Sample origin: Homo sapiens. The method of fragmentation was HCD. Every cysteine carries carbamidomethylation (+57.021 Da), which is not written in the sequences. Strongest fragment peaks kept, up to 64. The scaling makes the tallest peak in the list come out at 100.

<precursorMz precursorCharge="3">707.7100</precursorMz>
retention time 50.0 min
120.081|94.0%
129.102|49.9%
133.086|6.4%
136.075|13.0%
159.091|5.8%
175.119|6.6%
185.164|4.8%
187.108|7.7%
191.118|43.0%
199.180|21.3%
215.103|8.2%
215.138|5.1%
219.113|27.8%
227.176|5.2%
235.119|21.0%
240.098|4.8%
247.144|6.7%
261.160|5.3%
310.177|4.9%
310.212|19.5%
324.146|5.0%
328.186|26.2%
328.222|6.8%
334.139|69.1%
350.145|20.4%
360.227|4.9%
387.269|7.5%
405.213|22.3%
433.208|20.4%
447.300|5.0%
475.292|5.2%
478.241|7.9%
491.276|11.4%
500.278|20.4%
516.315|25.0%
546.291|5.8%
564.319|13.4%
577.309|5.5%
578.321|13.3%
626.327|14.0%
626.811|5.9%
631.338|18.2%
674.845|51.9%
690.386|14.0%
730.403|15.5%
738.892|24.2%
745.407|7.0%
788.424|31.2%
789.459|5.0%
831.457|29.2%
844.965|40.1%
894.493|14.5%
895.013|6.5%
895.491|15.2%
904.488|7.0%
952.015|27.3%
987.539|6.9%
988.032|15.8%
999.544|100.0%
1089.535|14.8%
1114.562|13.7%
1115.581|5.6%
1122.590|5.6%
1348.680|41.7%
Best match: FADVIVKPHDPATVDEVLR [good, 90%]
PTMs: none
Elemental formula: C96H153N25O29
Calculated monoisotopic mass: 2120.1266 Da
Matched intensity: 75%
Bond coverage: 16 of 18
Protein match: Cornulin (CRNN, Q9UBG3)
Position in protein: 41-59
Species: Homo sapiens
Marked peaks: y1 175.12, y3 387.27, y4 516.32, y5 631.34, y6 730.40, y7 831.46, y9 999.54, y9^2 500.28, y10 1114.56, y11^2 626.33, y12 1348.68, y12^2 674.85, y13^2 738.89, y14^2 788.42, y15^2 844.97, y16^2 894.49, y17^2 952.02, y18^2 987.54, b2 219.11, b3 334.14, b4 433.21, b5 546.29, b10 1122.59, y9-H2O^2 491.28, a2 191.12, a4 405.21, int(DV-CO) 187.11, int(DV) 215.10, int(PH) 235.12, int(DVI) 328.19, int(PHD) 350.15, int(KPHD) 478.24, immonium F 120.08, y18^2+i 988.03